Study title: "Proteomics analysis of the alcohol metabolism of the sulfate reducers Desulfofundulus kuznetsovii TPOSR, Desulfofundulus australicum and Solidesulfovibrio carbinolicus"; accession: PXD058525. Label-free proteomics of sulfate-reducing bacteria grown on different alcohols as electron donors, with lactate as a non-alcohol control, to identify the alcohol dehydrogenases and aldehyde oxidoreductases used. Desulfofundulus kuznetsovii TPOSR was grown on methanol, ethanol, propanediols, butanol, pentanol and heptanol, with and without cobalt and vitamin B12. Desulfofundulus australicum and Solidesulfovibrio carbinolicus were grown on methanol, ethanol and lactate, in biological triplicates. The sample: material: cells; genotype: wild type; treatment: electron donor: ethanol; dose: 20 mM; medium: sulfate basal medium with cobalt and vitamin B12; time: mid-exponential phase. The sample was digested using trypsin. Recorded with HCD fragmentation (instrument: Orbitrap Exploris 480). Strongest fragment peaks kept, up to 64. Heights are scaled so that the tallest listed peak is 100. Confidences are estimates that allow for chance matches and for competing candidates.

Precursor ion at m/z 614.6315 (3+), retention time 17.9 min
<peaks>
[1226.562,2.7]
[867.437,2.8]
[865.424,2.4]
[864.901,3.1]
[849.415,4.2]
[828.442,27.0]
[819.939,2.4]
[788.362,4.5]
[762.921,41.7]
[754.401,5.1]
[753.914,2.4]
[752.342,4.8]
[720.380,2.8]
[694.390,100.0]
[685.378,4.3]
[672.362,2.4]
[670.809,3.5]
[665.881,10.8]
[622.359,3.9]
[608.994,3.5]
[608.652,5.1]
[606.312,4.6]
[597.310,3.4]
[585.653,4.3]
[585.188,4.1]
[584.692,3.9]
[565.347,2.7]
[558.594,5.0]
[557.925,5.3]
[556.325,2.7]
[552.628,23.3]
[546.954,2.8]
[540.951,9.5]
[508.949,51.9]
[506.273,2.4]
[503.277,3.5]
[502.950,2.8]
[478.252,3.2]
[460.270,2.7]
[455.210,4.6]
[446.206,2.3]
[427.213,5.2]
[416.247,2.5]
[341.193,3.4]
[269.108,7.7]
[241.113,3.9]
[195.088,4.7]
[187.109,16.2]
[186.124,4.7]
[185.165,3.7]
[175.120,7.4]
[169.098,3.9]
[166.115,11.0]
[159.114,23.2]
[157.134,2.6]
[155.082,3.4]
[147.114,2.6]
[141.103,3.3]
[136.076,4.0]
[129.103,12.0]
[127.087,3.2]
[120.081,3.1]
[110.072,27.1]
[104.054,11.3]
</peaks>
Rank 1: LGPAYNMEVM[Oxidation]EIHHGK (moderate, 70%); else LGPAYNM[Oxidation]EVMEIHHGK (very low, 25%)
The doubt is over which residue is modified.
Matched peaks (best match):
104.054 → imm. M
110.072 → imm. H
129.103 → y1-H2O
136.076 → imm. Y
147.114 → y1
186.124 → y2-H2O
187.109 → y2-NH3
341.193 → y3
478.252 → y4
557.925 → y14+++
670.809 → y11++
720.380 → y6
752.342 → y12++
849.415 → y7-H2O
864.901 → y15++
1226.562 → y10